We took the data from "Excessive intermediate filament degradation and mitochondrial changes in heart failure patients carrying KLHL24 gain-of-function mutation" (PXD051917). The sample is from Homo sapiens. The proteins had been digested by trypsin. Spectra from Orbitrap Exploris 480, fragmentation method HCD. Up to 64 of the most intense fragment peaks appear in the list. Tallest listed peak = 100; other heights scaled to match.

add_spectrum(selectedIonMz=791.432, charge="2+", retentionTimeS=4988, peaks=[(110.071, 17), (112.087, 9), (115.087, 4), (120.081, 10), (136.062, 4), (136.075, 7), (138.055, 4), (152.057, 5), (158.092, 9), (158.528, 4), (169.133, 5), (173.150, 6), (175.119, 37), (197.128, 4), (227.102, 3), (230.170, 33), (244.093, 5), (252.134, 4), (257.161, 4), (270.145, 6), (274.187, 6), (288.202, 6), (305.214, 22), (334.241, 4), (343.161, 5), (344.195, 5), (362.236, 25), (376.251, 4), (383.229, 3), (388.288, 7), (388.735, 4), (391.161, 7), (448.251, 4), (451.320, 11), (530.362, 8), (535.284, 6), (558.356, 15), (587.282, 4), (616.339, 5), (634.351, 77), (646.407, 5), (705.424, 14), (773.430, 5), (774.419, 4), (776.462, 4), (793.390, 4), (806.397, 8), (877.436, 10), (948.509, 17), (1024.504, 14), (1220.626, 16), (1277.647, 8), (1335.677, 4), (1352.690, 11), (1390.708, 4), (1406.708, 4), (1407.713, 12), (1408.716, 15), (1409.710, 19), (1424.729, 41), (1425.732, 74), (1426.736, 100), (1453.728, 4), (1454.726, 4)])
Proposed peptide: [TMTpro]-GPVFAGDVSSSVR (prob. 99%)
PTMs: a TMTpro tag on the N-terminus | Monoisotopic mass: 1580.8483 Da | Backbone bonds with an ion: 9 of 12 | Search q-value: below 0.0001
Ions assigned: imm(R-NH3) (112.09); imm(F) (120.08); y1-NH3 (158.09); y1 (175.12); int AGD (244.09); y2-NH3 (257.16); y2 (274.19); whole tag (305.21); a1 (334.24); int AGDV (343.16); y3-NH3 (344.20); b1 (362.24); int FAGD (391.16); y4 (448.25); a3 (530.36); y5 (535.28); b3 (558.36); int PVFAGD (587.28); y6-H2O (616.34); y6 (634.35); b4 (705.42); b5 (776.46); y8 (806.40); y9 (877.44); b7 (948.51); y10 (1024.50); y12 (1220.63)